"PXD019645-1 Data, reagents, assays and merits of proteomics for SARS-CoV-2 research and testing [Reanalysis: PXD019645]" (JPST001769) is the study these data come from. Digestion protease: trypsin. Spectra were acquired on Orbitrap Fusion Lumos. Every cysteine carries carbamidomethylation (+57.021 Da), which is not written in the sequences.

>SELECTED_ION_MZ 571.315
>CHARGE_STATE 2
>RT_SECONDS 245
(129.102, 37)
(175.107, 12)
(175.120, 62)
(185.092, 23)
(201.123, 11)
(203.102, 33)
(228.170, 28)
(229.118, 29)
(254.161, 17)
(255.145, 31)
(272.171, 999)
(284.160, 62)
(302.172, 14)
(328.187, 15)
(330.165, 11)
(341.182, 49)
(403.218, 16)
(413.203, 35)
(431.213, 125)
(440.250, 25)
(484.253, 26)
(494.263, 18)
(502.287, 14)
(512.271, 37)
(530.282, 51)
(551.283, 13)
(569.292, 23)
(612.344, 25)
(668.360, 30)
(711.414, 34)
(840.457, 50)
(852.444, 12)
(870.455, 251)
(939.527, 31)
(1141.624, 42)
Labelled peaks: 175.12: y1, 272.17: y2, 484.25: y4, 612.34: y5, 711.41: y6, 840.46: y7, 939.53: y8, 203.10: b2, 302.17: b3, 431.21: b4, 530.28: b5, 870.46: b8, 254.16: y2-H2O, 255.15: y2-NH3, 185.09: b2-H2O, 284.16: b3-H2O, 413.20: b4-H2O, 512.27: b5-H2O, 852.44: b8-H2O, 175.11: a2, 403.22: a4, 502.29: a5, 1141.62: precursor, 201.12: int(TV), 228.17: int(VK), 229.12: int(VE), 328.19: int(VEV), 330.17: int(TVE), 341.18: int(KPD), 440.25: int(VKPD)
Best candidate: TTVEVKPDPR
Estimated confidence: 99%
Mods: none
Calculated mass: 1140.6139 Da
Share of listed intensity explained: 95%
Bonds covered: 7 of 9
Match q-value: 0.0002
Residues whose order the peaks leave open: P7-D8